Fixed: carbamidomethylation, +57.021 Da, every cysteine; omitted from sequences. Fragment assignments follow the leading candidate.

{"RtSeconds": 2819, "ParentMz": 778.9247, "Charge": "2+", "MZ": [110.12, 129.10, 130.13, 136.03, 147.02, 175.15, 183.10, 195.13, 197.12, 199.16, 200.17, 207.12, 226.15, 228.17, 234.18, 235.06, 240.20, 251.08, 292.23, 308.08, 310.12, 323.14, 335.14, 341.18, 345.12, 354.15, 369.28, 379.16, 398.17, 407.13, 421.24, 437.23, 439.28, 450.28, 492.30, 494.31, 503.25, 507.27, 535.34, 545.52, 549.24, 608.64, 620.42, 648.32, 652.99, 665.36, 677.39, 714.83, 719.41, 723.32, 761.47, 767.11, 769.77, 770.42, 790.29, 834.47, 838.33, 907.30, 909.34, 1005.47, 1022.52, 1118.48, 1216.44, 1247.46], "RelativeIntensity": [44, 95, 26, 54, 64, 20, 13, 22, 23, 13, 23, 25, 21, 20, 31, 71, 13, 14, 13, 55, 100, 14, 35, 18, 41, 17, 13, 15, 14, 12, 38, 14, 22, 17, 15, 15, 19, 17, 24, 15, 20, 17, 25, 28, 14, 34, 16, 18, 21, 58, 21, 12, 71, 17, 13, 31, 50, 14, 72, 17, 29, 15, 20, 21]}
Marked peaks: 110.12 -> imm. H, 129.10 -> y1-H2O, 136.03 -> imm. Y, 147.02 -> y1, 200.17 -> a2, 228.17 -> b2, 310.12 -> y2, 323.14 -> b3-H2O, 341.18 -> b3, 398.17 -> b4, 439.28 -> y3, 507.27 -> a5, 535.34 -> b5, 620.42 -> a6, 648.32 -> b6 or y5-H2O, 665.36 -> y12++, 714.83 -> y13++, 719.41 -> b7, 723.32 -> y6, 769.77 -> precursor-H2O++, 834.47 -> b8, 838.33 -> y7, 909.34 -> y8, 1005.47 -> b10, 1022.52 -> y9, 1118.48 -> b11, 1216.44 -> y11
Interpretation: KVIGHLAN(deam)GNLEYK
ID confidence: high, 99%
Alternatives: n/a
Modifications: deamidation on N8
Theoretical neutral mass: 1555.8358 Da
Error: -0.6 ppm
Backbone bonds with an ion: 12 of 13
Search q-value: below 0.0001
Precursor neutral mass: 1555.835 Da

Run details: organism=Salmonella phage SPN3US. Conditions of this sample: material: cells; medium: M9CA medium with glucose. enzyme=trypsin. Instrument for these spectra: Orbitrap Fusion Lumos. Fragment masses are of low resolution, good to about 0.5 m/z.